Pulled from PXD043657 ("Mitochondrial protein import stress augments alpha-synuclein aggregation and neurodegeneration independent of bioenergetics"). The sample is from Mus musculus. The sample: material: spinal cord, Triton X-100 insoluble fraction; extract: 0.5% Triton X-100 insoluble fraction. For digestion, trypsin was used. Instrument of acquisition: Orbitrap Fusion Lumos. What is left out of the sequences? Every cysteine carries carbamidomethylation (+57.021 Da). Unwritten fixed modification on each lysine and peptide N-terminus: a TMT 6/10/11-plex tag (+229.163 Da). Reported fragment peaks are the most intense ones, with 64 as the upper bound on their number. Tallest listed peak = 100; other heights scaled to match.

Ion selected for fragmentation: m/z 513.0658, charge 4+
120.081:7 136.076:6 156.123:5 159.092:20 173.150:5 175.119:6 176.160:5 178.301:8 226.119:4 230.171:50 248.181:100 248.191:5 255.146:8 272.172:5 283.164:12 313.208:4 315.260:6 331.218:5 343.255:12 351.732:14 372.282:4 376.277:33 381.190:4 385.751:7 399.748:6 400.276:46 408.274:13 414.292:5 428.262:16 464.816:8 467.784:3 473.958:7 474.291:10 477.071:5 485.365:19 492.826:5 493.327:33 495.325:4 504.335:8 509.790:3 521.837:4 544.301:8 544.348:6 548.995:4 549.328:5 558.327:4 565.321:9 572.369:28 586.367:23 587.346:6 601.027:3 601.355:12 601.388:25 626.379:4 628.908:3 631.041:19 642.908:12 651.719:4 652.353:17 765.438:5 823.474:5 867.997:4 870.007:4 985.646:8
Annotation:
175.119  y1
272.172  y2
428.262  y4
565.321  y5
283.164  y5^2
652.353  y6
765.438  y7
351.732  b2^2
408.274  b3^2
464.816  b4^2
985.646  b5
493.327  b5^2
586.367  b6^2
642.908  b7^2
255.146  y2-NH3
381.190  int(SHGV)
159.092  immonium W
230.171  tag ion
Top candidate: KDLLGWLLSHGVPR
ID confidence: firm
Lower-ranked matches: n/a
Modified residues: only the fixed ones | Molecular formula: C90[13C]8H159N23[15N]2O22 | Calculated monoisotopic mass: 2048.2301 Da | Precursor error: +2.0 ppm | Cleavages seen: 11 of 13 | Protein: RIKEN cDNA 2410002F23 gene (2410002F23Rik, Q3TE80) | Location: 217-230 | Species: Mus musculus | Residues the ladder does not order: K1-D2, G11-V12